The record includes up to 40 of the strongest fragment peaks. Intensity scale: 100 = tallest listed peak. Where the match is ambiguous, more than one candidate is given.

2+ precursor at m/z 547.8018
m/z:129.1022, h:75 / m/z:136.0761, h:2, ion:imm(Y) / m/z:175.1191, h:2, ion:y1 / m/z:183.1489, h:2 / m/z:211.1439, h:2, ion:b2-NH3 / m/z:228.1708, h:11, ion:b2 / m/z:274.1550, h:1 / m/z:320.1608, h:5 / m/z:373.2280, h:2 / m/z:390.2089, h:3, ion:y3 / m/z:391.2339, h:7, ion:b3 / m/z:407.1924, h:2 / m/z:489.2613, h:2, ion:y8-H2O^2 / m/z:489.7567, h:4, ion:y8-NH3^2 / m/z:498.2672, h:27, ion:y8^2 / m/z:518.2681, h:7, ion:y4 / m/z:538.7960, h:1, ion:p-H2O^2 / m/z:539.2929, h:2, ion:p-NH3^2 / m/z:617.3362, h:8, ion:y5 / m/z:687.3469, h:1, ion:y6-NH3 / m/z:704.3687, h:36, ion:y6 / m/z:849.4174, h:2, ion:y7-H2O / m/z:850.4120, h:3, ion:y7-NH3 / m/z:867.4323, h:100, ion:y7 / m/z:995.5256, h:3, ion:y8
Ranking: {"VKYSVQNTR": "99%"}
Calculated monoisotopic mass: 1093.5880 Da
Share of listed intensity explained: 72%
Cleavages seen: 7 of 8
Protein match: DNA-directed RNA polymerase subunit alpha (rpoA, B2UL53)
Position in protein: 193-201
Precursor neutral mass: 1093.589 Da
Order not fixed by the main ion series: N7-T8

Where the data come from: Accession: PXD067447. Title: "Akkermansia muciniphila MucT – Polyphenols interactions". Biological source: Akkermansia muciniphila ATCC BAA-835. Recorded for this sample: strain: MucT (ATCC BAA-835); material: cells; medium: basal medium; treatment: vehicle control; time: 21 h. Digestion enzyme: trypsin. Instrument and fragmentation method: Orbitrap Exploris 480, HCD.